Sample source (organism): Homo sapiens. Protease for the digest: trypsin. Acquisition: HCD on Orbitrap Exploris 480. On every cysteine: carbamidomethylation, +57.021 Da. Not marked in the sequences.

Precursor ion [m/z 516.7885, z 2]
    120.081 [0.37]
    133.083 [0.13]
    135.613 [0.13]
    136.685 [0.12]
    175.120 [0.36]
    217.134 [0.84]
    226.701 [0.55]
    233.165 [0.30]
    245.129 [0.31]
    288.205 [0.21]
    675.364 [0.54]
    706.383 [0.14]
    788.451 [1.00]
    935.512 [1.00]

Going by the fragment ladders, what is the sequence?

Neutral mass 1031.562 Da (precursor m/z 516.7885, 2+).

y-ion series, C-terminus onward, starting at 19.018 (water plus a proton):
y1 175.120: +156.102 = R
y2 288.205: +113.085 = L/I
y ion 675.364: +387.159 = an unresolved gap
y ion 788.451: +113.087 = L/I
y ion 935.512: +147.061 = F
MH+ exceeds the last y ion by 97.06, corresponding to P

That gives PFL(387.159 Da)LR; these steps do not settle the rest. Leu and Ile weigh the same, so both are written L.

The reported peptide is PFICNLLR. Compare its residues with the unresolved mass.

387.159: C(cam)NL, 387.158 by calculation
Total: 1031.559 Da calculated, 1031.562 Da from the precursor.

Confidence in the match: 99%
Ions assigned: y1 (175.120), y2 (288.205), y5 (675.364), y6 (788.451), y7 (935.512), b2 (245.129), a2 (217.134), imm(F) (120.081)